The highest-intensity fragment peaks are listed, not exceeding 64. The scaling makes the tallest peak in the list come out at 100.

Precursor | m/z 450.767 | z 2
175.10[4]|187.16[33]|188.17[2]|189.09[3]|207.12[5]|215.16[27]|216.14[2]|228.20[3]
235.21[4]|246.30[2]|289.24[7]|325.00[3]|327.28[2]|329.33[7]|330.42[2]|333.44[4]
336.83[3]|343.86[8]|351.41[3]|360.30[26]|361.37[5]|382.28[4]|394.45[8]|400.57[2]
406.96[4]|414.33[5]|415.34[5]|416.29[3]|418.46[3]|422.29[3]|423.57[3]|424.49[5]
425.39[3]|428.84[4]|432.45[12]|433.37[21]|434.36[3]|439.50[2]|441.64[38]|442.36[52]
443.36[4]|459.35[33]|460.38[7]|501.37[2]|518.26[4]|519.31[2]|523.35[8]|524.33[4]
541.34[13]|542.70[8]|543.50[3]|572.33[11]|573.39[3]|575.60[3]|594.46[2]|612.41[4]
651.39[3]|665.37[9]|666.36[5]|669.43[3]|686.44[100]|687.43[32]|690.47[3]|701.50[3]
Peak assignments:
y1: 175.10
a2: 187.16
b2: 215.16
y2: 289.24
b3: 329.33
y6++: 343.86
y3: 360.30
y3 iso1: 361.37
parent-H2O++: 441.64
y4: 459.35
y4 iso1: 460.38
b5-H2O: 523.35
b5: 541.34
y5: 572.33
y5 iso1: 573.39
b6-H2O: 594.46
b6: 612.41
y6-NH3: 669.43
y6: 686.44
y6 iso1: 687.43
Best hit: TINLVANR
Chance of being right: 0.99
Mods: none
Formula: C38H69N13O12
Monoisotopic mass: 899.5189 Da
Intensity explained: 62%
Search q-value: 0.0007
Observed mass: 899.519 Da
Order not shown by the fragments: T1-I2

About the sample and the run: Species listed for the study: Bathymodiolus thermophilus and Bathymodiolus azoricus. Sample conditions: material: gill tissue. The protein sample was treated with trypsin for digestion. Expect fragment mass errors of up to 0.5 m/z.